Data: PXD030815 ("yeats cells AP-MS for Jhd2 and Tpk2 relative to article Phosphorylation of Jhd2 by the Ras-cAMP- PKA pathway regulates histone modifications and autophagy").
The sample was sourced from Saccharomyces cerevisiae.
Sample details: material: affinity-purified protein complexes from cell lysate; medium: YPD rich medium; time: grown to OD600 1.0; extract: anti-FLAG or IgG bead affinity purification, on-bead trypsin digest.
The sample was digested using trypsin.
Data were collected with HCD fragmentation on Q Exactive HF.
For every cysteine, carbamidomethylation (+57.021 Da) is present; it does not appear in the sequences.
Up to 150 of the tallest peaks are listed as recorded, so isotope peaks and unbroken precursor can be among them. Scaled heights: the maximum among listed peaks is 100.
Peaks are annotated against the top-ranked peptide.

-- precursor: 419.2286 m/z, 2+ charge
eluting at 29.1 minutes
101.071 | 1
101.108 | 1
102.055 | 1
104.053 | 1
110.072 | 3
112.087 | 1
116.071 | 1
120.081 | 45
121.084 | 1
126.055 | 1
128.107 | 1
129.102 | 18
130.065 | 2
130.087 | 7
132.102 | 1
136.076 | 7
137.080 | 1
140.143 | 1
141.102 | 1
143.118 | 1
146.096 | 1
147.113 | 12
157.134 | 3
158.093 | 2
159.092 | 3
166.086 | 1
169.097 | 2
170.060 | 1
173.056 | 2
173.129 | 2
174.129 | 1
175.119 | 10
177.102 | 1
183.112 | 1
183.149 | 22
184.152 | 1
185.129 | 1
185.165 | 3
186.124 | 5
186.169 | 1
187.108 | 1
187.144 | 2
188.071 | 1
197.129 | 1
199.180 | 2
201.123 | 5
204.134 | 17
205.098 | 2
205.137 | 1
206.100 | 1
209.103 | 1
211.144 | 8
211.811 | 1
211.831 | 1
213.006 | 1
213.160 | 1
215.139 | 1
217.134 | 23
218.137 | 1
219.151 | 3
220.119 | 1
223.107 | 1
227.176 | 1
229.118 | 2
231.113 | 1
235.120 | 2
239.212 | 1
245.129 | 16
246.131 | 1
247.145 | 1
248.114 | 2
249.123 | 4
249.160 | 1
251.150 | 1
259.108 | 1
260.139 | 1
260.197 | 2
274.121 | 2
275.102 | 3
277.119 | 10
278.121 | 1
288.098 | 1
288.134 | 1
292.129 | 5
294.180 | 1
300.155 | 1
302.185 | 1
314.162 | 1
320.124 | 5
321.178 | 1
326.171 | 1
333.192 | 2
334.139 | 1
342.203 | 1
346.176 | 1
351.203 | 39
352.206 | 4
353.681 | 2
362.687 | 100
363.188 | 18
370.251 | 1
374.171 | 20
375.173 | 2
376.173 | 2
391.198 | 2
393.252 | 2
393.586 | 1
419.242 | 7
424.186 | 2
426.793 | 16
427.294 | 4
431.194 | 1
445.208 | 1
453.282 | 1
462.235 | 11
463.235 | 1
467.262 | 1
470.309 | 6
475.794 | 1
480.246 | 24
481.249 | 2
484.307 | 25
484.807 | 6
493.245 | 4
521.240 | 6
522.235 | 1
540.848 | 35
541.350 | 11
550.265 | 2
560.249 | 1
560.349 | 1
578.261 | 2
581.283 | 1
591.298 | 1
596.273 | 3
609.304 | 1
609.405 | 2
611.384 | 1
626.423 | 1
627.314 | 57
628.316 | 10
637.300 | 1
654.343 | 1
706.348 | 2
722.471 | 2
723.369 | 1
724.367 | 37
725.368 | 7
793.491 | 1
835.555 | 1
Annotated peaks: 147.113 [y1+], 204.134 [y2+], 351.203 [y3+], 480.246 [y4+], 627.314 [y5+], 314.162 [y5++], 724.367 [y6+], 362.687 [y6++], 211.144 [b2+], 129.102 [y1-H2O+], 130.087 [y1-NH3+], 186.124 [y2-H2O+], 187.108 [y2-NH3+], 333.192 [y3-H2O+], 462.235 [y4-H2O+], 609.304 [y5-H2O+], 353.681 [y6-H2O++], 183.149 [a2+], 177.102 [int FG-CO], 205.098 [int FG], 217.134 [int PF-CO], 245.129 [int PF], 249.123 [int FE-CO], 259.108 [int FE-H2O], 277.119 [int FE], 334.139 [int EFG], 374.171 [int PFE], 424.186 [int FEF], 521.240 [int PFEF], 578.261 [int PFEFG], 101.108 [immonium K], 102.055 [immonium E], 120.081 [immonium F], 121.084 [immonium F 13C], 184.152 [a2+ 13C], 205.137 [y2+ 13C], 218.137 [int PF-CO 13C], 246.131 [int PF 13C], 278.121 [int FE 13C], 352.206 [y3+ 13C], 363.188 [y6++ 13C], 375.173 [int PFE 13C], 463.235 [y4-H2O+ 13C], 481.249 [y4+ 13C], 628.316 [y5+ 13C], 725.368 [y6+ 13C]
Shortlist: {"LPFEFGK": 0.99}
Theoretical neutral mass: 836.4432 Da
Mass error: -0.7 ppm
Matched intensity: 67%
Backbone bonds with an ion: 6 of 6
Protein: tRNA(Thr) (cytosine(32)-N(3))-methyltransferase (ABP140, Q08641)
Protein positions: 337-343
Species: Saccharomyces cerevisiae
Neutral mass: 836.443 Da
Cleavage: one end was not made by the enzyme